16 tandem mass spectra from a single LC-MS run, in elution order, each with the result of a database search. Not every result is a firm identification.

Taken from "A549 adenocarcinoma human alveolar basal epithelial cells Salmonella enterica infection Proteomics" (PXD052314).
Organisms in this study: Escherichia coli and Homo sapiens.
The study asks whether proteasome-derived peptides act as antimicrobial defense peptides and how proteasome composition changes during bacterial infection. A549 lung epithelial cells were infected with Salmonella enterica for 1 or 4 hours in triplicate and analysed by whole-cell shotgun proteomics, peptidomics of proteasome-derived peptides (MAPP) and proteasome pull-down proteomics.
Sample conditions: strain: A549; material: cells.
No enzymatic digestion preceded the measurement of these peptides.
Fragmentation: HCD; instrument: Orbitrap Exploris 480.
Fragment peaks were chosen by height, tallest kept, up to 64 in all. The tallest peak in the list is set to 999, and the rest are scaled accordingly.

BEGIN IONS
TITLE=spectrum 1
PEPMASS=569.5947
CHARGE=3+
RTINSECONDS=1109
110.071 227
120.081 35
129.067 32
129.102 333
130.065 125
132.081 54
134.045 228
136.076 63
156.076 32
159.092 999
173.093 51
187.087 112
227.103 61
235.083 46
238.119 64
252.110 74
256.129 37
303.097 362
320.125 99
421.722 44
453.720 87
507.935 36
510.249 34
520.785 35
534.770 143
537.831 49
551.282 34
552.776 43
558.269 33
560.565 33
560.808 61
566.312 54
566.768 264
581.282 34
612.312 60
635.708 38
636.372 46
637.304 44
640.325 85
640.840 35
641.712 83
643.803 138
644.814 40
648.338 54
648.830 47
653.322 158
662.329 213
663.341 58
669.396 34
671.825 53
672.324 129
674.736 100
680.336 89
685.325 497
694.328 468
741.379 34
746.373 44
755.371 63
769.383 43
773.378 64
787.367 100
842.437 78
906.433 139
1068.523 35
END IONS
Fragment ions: 134.05 y1 +D; 320.13 y2 +W; 769.38 b6; 906.43 b7 +H; 453.72 b7++; 566.77 b9++ +PE; 643.80 b11++ +PG; 694.33 b12++ +T; 787.37 b13++ +W; 842.44 b7-CH4SO; 1068.52 b9-CH4SO; 685.33 b12-H2O++; 741.38 a6; 227.10 internal PE; 238.12 internal PGT-H2O; 256.13 internal PGT; 110.07 Imm-H; 159.09 Imm-W
Top candidate: HRM(ox)EKAHPEPGTWD
Confidence: 90%
Calculated mass: 1705.7631 Da
Precursor mass error: -0.5 ppm
Bonds covered: 6 of 13
Organism: Homo sapiens
Neutral mass: 1705.762 Da
Order taken from the database: H1-A6, P8-E9, P10-G11

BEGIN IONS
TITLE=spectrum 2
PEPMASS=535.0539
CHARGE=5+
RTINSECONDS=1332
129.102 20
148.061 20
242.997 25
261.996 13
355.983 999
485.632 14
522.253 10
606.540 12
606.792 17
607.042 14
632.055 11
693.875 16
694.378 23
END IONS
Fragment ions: 148.06 y1 +E; 522.25 prec-CH4SO^5
Top candidate: SRSLGKVGTRCCTKPESERM(ox)PCTE
Confidence: 60%
Not ruled out: none of these - 40%
Neutral mass: 2670.233 Da

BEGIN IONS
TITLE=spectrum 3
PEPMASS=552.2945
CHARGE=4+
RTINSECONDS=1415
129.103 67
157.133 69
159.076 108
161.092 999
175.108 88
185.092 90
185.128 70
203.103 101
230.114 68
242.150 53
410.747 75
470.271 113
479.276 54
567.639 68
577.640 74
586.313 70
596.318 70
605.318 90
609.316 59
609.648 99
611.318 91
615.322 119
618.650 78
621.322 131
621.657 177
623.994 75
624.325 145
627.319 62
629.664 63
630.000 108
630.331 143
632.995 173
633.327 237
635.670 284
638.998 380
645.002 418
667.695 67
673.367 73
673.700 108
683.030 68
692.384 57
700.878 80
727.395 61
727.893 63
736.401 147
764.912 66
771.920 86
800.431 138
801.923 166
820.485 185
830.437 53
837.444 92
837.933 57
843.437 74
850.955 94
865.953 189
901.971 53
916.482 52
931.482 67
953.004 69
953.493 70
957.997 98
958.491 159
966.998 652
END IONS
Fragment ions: 161.09 y2 +AA; 692.38 b5; 820.49 b6 +K; 410.75 b6++; 479.28 b7++ +H; 700.88 b11++; 736.40 b12++ +A; 801.92 b13++ +M; 931.48 b16++ +TTG; 621.32 b16+++; 967.00 b17++ +A; 645.00 b17+++; 586.31 y7-H2O; 470.27 b7-H2O++; 727.40 b12-H2O++; 727.89 b12-NH3++; 843.44 b14-H2O++; 958.00 b17-H2O++; 958.49 b17-NH3++; 157.13 internal AI-CO; 159.08 internal TG; 175.11 internal TT-CO; 185.09 internal TT-H2O; 185.13 internal AI; 203.10 internal TT; 230.11 internal TGA; 242.15 internal GAI; 621.66 b16+++ iso1
Top candidate: RLKMYKHSNNKAMTTGAIAA
Confidence: 90%
Calculated mass: 2205.1511 Da
Precursor mass error: -1.0 ppm
Bonds covered: 9 of 19
Organism: Homo sapiens
Neutral mass: 2205.149 Da
Order taken from the database: R1-Y5, S8-K11, T14-G16

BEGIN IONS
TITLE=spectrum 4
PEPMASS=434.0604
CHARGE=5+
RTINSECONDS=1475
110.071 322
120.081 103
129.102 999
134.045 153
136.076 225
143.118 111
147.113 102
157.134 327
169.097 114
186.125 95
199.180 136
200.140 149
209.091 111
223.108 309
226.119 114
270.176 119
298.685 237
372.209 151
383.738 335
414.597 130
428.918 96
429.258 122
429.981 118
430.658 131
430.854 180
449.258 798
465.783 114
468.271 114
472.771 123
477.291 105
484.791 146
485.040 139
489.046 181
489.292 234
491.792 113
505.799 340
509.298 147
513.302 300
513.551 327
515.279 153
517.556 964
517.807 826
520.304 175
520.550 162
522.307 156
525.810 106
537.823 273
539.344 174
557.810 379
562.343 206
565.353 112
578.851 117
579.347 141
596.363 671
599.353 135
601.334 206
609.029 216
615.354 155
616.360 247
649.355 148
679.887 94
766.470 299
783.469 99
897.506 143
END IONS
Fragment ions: 147.11 y1 +K; 539.34 y4 +HRV; 270.18 y4++; 596.36 y5 +G; 298.69 y5++; 766.47 y7 +GI; 383.74 y7++; 897.51 y8 +M; 449.26 y8++; 505.80 y9++ +I; 562.34 y10++ +L; 783.47 y14++; 565.35 y15+++ +K; 609.03 y16+++ +M; 522.31 b9++; 578.85 b10++ +L; 129.10 y1-H2O; 513.30 b9-H2O++; 186.13 a2; 430.66 prec-NH3^5; 110.07 Imm-H
Top candidate: VNKMKKEGKLIMGIGHRVK
Confidence: 99%
Calculated mass: 2165.2653 Da
Precursor mass error: +0.1 ppm
Bonds covered: 10 of 18
Organism: Homo sapiens
Neutral mass: 2165.266 Da
Order taken from the database: V1-K3, K6-K9, G13-I14, H16-V18

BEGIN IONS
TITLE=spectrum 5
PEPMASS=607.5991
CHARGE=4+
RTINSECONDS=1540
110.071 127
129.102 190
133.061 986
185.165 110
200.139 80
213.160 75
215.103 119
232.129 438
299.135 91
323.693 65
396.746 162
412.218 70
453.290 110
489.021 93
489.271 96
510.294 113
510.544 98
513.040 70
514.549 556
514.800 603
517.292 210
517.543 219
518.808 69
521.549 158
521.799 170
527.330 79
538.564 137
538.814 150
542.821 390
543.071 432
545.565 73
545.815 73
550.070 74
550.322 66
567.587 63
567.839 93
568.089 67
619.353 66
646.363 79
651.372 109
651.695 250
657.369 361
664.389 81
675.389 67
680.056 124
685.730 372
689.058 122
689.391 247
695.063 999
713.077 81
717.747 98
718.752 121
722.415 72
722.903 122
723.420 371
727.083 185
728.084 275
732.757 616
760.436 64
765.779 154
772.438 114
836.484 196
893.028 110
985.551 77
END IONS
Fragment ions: 133.06 y1 +N; 232.13 y2 +V; 527.33 b4; 664.39 b5 +H; 396.75 b6++ +K; 453.29 b7++ +I; 518.81 b8++ +M; 722.90 b11++ +HRD; 772.44 b12++ +V; 836.48 b13++ +K; 619.35 b15+++ +PS; 985.55 b16++ +N; 657.37 b16+++; 695.06 b17+++ +I; 732.76 b18+++ +L; 765.78 b19+++ +V; 215.10 y2-NH3; 323.69 b5-H2O++; 185.17 internal LV-CO; 213.16 internal LV; 299.14 internal PSN; 412.22 internal PSNI; 110.07 Imm-H
Top candidate: LREKHKIMHRDVKPSNILVN
Confidence: 99%
Calculated mass: 2426.3693 Da
Precursor mass error: -0.8 ppm
Bonds covered: 13 of 19
Organism: Homo sapiens
Neutral mass: 2426.367 Da
Order taken from the database: L1-K4, H9-D11, P14-S15

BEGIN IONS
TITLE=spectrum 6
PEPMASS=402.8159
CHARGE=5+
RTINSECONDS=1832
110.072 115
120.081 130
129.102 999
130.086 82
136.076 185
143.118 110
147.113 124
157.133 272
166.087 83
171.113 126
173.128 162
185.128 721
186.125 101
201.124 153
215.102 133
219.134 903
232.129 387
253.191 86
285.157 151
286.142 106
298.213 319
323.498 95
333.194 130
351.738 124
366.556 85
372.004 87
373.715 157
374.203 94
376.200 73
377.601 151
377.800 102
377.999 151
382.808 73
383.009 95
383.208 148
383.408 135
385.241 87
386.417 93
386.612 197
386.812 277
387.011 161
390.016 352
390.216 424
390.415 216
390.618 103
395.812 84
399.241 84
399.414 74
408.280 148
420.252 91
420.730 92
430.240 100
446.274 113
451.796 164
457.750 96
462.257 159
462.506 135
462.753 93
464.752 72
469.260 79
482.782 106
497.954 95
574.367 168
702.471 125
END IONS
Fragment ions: 147.11 y1 +K; 333.19 y2 +W; 446.27 y3 +L; 574.37 y4 +K; 702.47 y5 +K; 351.74 y5++; 408.28 y6++ +I; 451.80 y7++ +S; 129.10 y1-H2O; 130.09 y1-NH3; 390.02 prec-CH4SO^5; 399.41 prec-NH3^5; 390.22 prec-CH4SO^5 iso1; 390.42 prec-CH4SO^5 iso2; 390.62 prec-CH4SO^5 iso3
Top candidate: MQKDSEKNM(ox)SIKKLWK
Confidence: 70%
Not ruled out: M(ox)QKDSEKNMSIKKLWK - 20%
Organism: Homo sapiens
Neutral mass: 2009.043 Da

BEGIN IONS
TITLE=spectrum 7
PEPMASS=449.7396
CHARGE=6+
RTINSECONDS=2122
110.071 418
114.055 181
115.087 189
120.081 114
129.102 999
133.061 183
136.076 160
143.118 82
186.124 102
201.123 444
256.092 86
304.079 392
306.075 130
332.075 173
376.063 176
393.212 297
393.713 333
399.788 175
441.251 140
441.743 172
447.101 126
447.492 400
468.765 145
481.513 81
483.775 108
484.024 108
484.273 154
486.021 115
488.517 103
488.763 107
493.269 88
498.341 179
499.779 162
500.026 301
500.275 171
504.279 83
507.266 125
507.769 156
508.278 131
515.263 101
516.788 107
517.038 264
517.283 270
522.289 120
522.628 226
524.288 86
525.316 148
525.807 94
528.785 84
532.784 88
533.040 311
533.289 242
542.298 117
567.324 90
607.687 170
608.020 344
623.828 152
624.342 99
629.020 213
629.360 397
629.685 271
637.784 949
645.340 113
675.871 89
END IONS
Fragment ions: 675.87 y12++; 129.10 b2++ +KK; 110.07 Imm-H
Top candidate: KKDVHM(ox)PKHPELADKNVPNLHVM
Confidence: 45%
Not ruled out: KKDVHMPKHPELADKNVPNLHVM(ox) - 15%; none of these - 40%
Neutral mass: 2692.394 Da

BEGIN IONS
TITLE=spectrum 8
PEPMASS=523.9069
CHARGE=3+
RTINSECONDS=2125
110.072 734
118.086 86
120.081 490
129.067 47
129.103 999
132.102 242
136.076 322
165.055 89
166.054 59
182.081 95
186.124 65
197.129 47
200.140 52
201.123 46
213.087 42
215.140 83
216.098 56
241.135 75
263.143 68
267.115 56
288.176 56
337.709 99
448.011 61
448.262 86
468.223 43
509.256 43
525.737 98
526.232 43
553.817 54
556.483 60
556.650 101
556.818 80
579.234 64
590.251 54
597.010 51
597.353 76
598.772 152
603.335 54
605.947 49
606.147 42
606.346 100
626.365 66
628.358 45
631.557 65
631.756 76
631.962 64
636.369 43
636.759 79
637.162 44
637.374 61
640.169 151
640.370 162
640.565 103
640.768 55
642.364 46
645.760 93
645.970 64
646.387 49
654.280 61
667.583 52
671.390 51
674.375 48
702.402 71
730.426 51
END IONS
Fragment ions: 132.10 y1 +L; 263.14 y2 +M; 579.23 b5; 468.22 b8++ +KEV; 525.74 b9++ +D; 590.25 b10++ +E; 654.28 b11++ +Q
Top candidate: GRM(ox)SMKEVDEQML
Confidence: 50%
Not ruled out: GRMSM(ox)KEVDEQML - 40%
Neutral mass: 1568.699 Da

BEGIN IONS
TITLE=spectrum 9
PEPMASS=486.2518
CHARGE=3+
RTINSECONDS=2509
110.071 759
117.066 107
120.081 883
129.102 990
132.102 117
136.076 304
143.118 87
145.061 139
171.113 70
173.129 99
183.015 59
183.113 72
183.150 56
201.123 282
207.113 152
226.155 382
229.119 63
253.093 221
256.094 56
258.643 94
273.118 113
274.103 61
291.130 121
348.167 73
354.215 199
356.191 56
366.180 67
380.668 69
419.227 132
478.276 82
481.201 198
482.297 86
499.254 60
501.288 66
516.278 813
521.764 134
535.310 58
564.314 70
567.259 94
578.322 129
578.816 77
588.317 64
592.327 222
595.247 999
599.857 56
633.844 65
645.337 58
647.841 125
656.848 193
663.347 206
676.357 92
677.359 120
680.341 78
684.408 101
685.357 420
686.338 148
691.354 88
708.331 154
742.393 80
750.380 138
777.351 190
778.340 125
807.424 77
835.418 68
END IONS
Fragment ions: 684.41 y6; 592.33 y10++; 656.85 y11++ +E; 685.36 y12++ +G; 145.06 b2 +SG; 274.10 b3 +E; 521.76 b9++; 691.35 b12++ +LPE; 647.84 y11-H2O++; 676.36 y12-H2O++; 256.09 b3-H2O; 117.07 a2
Top candidate: SGEVREDLRLPEG
Confidence: 90%
Calculated mass: 1455.7318 Da
Precursor mass error: +1.2 ppm
Bonds covered: 6 of 12
Organism: Homo sapiens
Neutral mass: 1455.734 Da
Order taken from the database: V4-D7, L8-R9, L10-E12
Apparently also in the isolation window: HDLDNISFPKQGS/3 at m/z 486.57, with 253.09 b2; 291.13 y3; 366.18 b3; 419.23 y4; 481.20 b4; 516.28 y5; 595.25 b5; 663.35 y6; 708.33 b6; 750.38 y7

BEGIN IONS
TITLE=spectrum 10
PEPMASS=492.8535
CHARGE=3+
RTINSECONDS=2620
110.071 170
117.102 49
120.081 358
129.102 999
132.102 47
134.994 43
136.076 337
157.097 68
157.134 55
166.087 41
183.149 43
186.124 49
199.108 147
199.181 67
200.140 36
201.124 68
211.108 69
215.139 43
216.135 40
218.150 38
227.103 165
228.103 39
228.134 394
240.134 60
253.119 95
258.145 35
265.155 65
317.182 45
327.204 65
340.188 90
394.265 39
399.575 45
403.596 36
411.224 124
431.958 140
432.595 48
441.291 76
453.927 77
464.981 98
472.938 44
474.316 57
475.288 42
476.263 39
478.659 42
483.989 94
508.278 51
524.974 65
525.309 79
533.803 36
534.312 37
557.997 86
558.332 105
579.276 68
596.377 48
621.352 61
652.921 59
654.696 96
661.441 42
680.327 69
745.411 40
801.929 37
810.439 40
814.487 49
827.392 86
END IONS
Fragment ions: nothing assigned
Top candidate: unassigned
Neutral mass: 1475.539 Da

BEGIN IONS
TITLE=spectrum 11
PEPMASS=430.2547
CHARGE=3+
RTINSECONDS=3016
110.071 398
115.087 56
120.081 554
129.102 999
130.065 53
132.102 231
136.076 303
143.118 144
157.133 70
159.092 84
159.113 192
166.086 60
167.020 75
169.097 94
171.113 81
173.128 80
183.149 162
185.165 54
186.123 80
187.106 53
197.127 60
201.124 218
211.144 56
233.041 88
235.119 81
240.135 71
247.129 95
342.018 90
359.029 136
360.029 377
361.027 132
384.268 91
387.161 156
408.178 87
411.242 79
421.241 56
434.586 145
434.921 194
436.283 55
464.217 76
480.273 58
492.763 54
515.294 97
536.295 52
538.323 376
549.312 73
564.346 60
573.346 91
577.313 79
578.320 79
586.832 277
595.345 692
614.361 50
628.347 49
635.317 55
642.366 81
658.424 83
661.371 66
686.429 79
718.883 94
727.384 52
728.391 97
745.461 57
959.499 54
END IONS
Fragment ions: 658.42 y6; 436.28 y8++ +GR; 538.32 y10++ +GF; 595.35 y11++ +N; 201.12 y2-H2O; 586.83 y11-NH3++; 727.38 b7-NH3; 186.12 a2; 120.08 Imm-F
Top candidate: VNGFGRIGRLVT
Confidence: 85%
Not ruled out: none of these - 15%
Calculated mass: 1287.7412 Da
Precursor mass error: +0.9 ppm
Bonds covered: 4 of 11
Organism: Homo sapiens
Neutral mass: 1287.742 Da
Order taken from the database: G3-F4, G5-R6, I7-T12

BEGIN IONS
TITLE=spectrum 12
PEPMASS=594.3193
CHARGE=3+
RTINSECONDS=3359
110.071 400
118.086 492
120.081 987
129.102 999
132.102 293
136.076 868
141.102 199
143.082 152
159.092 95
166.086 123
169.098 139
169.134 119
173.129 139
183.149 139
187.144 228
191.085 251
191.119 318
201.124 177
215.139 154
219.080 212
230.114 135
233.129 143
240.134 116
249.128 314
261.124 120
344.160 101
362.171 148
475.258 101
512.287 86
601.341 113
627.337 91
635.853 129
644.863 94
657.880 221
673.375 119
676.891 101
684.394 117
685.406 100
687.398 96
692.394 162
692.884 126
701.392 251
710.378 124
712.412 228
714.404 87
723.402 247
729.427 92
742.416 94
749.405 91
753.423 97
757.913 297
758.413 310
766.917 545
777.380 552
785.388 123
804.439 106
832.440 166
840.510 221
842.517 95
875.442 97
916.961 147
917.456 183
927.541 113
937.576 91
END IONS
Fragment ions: 118.09 y1 +V; 249.13 y2 +M; 712.41 b6; 840.51 b7 +K; 601.34 b10++ +PYT; 657.88 b11++ +L; 723.40 b12++ +M; 766.92 b13++ +S; 832.44 b14++ +M; 240.13 b2-H2O; 714.40 b12-H2O++; 757.91 b13-H2O++; 758.41 b13-NH3++; 344.16 internal PYT-H2O; 362.17 internal PYT; 475.26 internal PYTL; 136.08 Imm-Y
Top candidate: KEGRQIKPYTLMSMV
Confidence: 99%
Calculated mass: 1779.9375 Da
Precursor mass error: -0.8 ppm
Bonds covered: 7 of 14
Organism: Homo sapiens
Neutral mass: 1779.936 Da
Order taken from the database: K1-I6, P8-T10

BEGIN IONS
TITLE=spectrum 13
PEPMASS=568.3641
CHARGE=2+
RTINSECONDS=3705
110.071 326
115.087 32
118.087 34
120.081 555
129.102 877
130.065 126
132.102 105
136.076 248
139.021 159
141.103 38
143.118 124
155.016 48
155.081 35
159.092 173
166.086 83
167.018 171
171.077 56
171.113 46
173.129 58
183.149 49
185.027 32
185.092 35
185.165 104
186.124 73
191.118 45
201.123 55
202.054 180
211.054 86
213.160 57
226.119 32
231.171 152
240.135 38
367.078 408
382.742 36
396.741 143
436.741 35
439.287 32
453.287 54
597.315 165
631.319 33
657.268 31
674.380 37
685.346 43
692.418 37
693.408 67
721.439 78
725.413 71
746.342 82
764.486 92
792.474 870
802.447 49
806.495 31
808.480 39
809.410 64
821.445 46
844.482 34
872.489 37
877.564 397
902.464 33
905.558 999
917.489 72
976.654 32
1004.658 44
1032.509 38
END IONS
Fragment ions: nothing assigned
Top candidate: none found
Neutral mass: 1134.714 Da

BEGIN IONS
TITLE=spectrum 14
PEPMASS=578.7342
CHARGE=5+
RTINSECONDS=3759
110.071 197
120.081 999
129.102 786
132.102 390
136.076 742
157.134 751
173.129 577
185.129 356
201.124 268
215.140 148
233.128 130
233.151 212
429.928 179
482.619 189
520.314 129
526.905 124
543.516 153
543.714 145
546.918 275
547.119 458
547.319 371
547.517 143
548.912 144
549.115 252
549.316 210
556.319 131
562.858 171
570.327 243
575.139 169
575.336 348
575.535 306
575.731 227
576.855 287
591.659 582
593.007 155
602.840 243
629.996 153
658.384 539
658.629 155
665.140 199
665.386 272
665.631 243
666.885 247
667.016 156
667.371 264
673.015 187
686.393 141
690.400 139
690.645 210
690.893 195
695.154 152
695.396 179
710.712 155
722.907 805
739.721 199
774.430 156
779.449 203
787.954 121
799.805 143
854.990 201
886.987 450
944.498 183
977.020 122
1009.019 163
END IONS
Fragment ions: 132.10 y1 +L; 233.15 y2 +T; 602.84 y10++; 666.89 y11++ +K; 482.62 y12+++ +L; 787.95 y13++ +E; 520.31 b8++; 576.86 b9++ +L; 658.38 b10++ +Y; 722.91 b11++ +E; 779.45 b12++ +L; 799.81 b19+++; 215.14 y2-H2O; 575.14 prec-H2O^5; 575.34 prec-NH3^5; 120.08 Imm-F; 136.08 Imm-Y; 575.54 prec-NH3^5 iso1; 575.73 prec-NH3^5 iso2
Top candidate: (pyro)-QRLKFRLNLYELKEGRQIKPYTL
Confidence: 90%
Calculated mass: 2888.6389 Da
Precursor mass error: -1.5 ppm
Bonds covered: 9 of 22
Organism: Homo sapiens
Neutral mass: 2888.635 Da
Order taken from the database: Q1-N8, E14-K19, P20-Y21

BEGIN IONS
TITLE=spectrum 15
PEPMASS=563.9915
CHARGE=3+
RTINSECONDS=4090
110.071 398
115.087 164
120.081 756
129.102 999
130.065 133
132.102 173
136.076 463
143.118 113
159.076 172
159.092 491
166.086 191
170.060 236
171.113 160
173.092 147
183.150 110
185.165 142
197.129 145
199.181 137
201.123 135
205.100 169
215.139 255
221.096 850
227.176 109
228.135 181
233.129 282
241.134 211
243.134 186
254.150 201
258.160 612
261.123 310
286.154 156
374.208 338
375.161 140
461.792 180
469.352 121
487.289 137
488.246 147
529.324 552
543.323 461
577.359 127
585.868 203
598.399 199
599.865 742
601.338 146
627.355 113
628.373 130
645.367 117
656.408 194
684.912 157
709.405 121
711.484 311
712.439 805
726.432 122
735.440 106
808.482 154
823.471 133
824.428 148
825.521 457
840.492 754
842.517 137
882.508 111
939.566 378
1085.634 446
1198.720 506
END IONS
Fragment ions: 221.10 y2 +MA; 129.10 b2++ +KK; 469.35 b4 +VI; 598.40 b5 +E; 711.48 b6 +I; 825.52 b7 +N; 461.79 b8++ +P; 1085.63 b9 +Y; 543.32 b9++; 1198.72 b10 +L; 599.87 b10++; 656.41 b11++ +L; 684.91 b12++ +G; 735.44 b13++ +T; 726.43 b13-H2O++; 374.21 internal PYL; 487.29 internal PYLL; 645.37 internal PYLLGT; 136.08 Imm-Y
Top candidate: KKVIEINPYLLGTMA
Confidence: 99%
Calculated mass: 1688.9535 Da
Precursor mass error: -0.5 ppm
Bonds covered: 11 of 14
Organism: Homo sapiens
Neutral mass: 1688.953 Da
Order taken from the database: V3-I4, M14-A15

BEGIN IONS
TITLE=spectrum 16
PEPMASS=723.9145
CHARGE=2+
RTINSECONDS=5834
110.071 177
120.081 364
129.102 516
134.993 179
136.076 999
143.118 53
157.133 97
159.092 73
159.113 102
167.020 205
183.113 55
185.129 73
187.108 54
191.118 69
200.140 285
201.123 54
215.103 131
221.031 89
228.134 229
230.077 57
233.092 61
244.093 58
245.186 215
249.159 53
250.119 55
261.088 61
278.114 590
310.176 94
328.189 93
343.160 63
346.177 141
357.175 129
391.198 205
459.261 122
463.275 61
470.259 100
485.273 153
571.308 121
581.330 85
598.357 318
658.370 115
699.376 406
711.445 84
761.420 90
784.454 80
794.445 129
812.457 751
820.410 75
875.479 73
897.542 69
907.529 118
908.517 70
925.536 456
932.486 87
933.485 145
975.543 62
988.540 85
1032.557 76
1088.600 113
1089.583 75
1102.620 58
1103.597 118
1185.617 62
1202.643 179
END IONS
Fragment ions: 245.19 y2 +LL; 215.10 b2 +(ac)-AT; 328.19 b3 +L; 571.31 b5 +KD; 699.38 b6 +Q; 812.46 b7 +L; 925.54 b8 +I; 463.28 b8++; 1088.60 b9 +Y; 1202.64 b10 +N; 658.37 b11++ +L; 1102.62 y9-NH3; 310.18 b3-H2O; 794.45 b7-H2O; 907.53 b8-H2O; 908.52 b8-NH3; 1185.62 b10-NH3; 187.11 a2; 784.45 a7; 897.54 a8; 200.14 internal NL-CO; 228.13 internal NL; 244.09 internal DQ; 250.12 internal YN-CO; 278.11 internal YN; 357.18 internal DQL; 391.20 internal IYN; 470.26 internal DQLI; 485.27 internal LKDQ; 136.08 Imm-Y
Top candidate: (ac)-ATLKDQLIYNLL
Confidence: 99%
Calculated mass: 1445.8130 Da
Precursor mass error: +1.0 ppm
Bonds covered: 9 of 11
Organism: Homo sapiens
Neutral mass: 1445.814 Da
Order taken from the database: A1-T2, K4-D5